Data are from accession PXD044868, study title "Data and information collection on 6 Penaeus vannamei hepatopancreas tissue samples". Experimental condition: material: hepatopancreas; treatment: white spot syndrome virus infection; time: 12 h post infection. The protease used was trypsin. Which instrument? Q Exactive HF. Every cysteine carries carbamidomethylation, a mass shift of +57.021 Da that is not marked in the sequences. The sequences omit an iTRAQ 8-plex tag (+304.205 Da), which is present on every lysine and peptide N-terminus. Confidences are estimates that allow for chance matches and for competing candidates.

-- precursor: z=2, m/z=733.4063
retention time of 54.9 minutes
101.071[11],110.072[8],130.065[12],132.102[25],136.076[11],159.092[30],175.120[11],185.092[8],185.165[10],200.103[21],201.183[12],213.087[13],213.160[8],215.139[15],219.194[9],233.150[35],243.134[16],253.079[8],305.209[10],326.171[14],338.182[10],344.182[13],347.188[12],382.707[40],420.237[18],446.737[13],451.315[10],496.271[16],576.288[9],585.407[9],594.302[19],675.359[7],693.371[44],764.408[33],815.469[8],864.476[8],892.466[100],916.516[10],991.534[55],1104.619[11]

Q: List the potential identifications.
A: DSSVAQVIETL, 0.99

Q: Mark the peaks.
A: immonium Q at 101.07; y1 at 132.10; internal VI-CO at 185.17; internal AQ at 200.10; internal VI at 213.16; y2-H2O at 215.14; y2 at 233.15; internal IE at 243.13; y3-H2O at 344.18; b1 at 420.24; b3-H2O at 576.29; b3 at 594.30; b4-H2O at 675.36; b4 at 693.37; b5 at 764.41; a6 at 864.48; b6 at 892.47; b7 at 991.53; b8 at 1104.62